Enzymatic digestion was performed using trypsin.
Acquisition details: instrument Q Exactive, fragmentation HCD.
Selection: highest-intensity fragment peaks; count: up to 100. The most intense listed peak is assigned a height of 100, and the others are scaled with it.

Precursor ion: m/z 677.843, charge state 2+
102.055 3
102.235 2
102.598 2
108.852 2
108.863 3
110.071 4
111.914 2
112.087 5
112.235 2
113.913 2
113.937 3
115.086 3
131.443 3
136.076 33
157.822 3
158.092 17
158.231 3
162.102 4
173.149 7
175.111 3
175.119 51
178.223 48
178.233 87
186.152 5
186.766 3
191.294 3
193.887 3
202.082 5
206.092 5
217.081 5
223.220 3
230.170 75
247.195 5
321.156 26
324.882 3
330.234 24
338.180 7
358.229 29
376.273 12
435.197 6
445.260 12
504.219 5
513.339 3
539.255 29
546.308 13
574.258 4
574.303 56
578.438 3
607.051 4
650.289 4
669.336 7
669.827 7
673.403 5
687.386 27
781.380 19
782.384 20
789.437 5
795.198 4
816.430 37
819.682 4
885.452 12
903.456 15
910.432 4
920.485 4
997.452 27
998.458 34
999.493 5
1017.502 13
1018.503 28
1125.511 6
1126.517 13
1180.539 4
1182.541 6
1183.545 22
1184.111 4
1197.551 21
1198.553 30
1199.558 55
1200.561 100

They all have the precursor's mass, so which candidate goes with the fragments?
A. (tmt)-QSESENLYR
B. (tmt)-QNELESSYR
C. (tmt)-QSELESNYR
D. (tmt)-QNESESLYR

C
Looking at matched b and y ions, we get 9 for A, 5 for B, 13 for C and 5 for D.

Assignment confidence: 0.99
Identified fragments: 175.119 = y1, 338.180 = y2, 539.255 = y4, 781.380 = y6, 910.432 = y7, 997.452 = y8, 358.229 = b1, 445.260 = b2, 574.303 = b3, 687.386 = b4, 816.430 = b5, 903.456 = b6, 1017.502 = b7, 158.092 = y1-NH3, 321.156 = y2-NH3, 435.197 = y3-NH3, 650.289 = y5-H2O, 885.452 = b6-H2O, 999.493 = b7-H2O, 330.234 = a1, 546.308 = a3, 669.336 = precursor-NH3++, 202.082 = SN internal, 217.081 = SE internal, 102.055 = immonium E, 112.087 = immonium R-NH3, 136.076 = immonium Y, 230.170 = intact tag, 998.458 = y8 isotope